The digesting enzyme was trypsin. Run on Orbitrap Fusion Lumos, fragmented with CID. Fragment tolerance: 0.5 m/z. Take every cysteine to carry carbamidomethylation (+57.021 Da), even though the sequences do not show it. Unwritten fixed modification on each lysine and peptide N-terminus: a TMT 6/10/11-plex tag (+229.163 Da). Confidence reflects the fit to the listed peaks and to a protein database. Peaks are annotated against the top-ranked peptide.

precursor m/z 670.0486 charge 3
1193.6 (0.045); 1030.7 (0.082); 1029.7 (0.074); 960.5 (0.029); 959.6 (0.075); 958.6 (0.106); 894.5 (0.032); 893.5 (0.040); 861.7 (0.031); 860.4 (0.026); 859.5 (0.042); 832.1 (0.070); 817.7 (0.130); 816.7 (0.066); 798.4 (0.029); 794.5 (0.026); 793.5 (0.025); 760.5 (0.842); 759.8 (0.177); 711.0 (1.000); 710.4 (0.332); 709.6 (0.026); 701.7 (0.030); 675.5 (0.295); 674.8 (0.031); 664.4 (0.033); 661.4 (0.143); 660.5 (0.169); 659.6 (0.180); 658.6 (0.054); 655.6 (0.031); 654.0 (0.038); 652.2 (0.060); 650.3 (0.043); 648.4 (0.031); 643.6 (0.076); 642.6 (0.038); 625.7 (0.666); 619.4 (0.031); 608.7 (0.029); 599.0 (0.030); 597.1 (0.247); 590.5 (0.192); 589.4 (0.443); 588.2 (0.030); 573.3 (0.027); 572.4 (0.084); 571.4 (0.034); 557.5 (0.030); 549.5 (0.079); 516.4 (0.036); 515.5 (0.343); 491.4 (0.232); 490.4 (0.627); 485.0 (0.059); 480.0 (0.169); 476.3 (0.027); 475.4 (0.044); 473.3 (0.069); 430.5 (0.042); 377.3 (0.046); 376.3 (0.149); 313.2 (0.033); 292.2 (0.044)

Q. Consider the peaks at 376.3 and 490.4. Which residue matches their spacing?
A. Subtraction gives 114.1, which matches the residue mass of asparagine (N) (114.0).

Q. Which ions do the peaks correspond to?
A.
y1 +K: 376.3
y2 +N: 490.4
y3 +V: 589.4
y4 +A: 660.5
y6 +GV: 816.7
y14++: 861.7
b4: 675.5
b6 +LA: 859.5
b7 +V: 958.6
b7++: 480.0
b8 +A: 1029.7
b8++: 515.5
b9++ +Y: 597.1
b10++ +G: 625.7
b12++ +VA: 710.4
y3-NH3: 572.4
b13++ or y5: 759.8
y1 M+1: 377.3
y2 M+1: 491.4
y3-NH3 M+1: 573.3
y3 M+1: 590.5
b6 M+1: 860.4
b7 M+1: 959.6

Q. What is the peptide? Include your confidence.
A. GIDCLAVAYGVAVNK, probability 99%

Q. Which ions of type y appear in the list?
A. y1, y2, y3, y4, y6 and y14.

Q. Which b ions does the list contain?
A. b4, b6, b7, b8, b9, b10 and b12.

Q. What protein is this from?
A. Mitogen-activated protein kinase kinase kinase 11 (MAP3K11, Q16584), residues 324 to 338.